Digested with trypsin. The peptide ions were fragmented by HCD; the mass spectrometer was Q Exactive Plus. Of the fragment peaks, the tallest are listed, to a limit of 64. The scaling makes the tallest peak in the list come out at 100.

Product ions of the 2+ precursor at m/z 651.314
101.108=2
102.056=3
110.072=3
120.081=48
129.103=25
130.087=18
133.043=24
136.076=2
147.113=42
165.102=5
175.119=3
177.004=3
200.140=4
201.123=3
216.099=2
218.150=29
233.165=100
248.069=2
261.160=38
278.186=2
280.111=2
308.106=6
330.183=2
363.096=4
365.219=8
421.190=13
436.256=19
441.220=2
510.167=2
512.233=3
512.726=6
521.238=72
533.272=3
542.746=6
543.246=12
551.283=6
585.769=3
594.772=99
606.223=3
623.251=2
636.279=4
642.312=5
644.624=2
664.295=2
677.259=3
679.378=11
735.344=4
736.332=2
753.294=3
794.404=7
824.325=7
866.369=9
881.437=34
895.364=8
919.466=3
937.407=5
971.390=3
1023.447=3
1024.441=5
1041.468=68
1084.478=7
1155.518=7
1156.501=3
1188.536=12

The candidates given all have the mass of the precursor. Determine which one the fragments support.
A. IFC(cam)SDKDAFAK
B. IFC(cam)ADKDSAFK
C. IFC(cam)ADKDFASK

Answer: A, IFC(cam)SDKDAFAK. b and y ions matched to peaks: 21 for A, 13 for B and 11 for C.

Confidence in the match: 0.99
Ion assignments:
| m/z | ion |
|---|---|
| 101.108 | Imm-K |
| 120.081 | Imm-F |
| 129.103 | y1-H2O |
| 130.087 | y1-NH3 |
| 133.043 | Imm-C(cam) |
| 147.113 | y1 |
| 200.140 | y2-H2O |
| 201.123 | y2-NH3 |
| 218.150 | y2 |
| 233.165 | a2 |
| 248.069 | int(C(cam)S) |
| 261.160 | b2 |
| 280.111 | int(FC(cam)-CO) |
| 308.106 | int(FC(cam)) |
| 363.096 | int(C(cam)SD) |
| 365.219 | y3 |
| 421.190 | b3 |
| 436.256 | y4 |
| 441.220 | y8²⁺ |
| 510.167 | int(FC(cam)SD) |
| 512.233 | y9-H2O²⁺ |
| 512.726 | y9-NH3²⁺ |
| 521.238 | y9²⁺ |
| 533.272 | y5-H2O |
| 542.746 | b9²⁺ |
| 551.283 | y5 |
| 585.769 | y10-H2O²⁺ |
| 594.772 | y10²⁺ |
| 623.251 | b5 |
| 642.312 | p-H2O²⁺ |
| 679.378 | y6 |
| 794.404 | y7 |
| 866.369 | b7 |
| 881.437 | y8 |
| 937.407 | b8 |
| 1024.441 | y9-NH3 |
| 1041.468 | y9 |
| 1084.478 | b9 |
| 1155.518 | b10 |
| 1188.536 | y10 |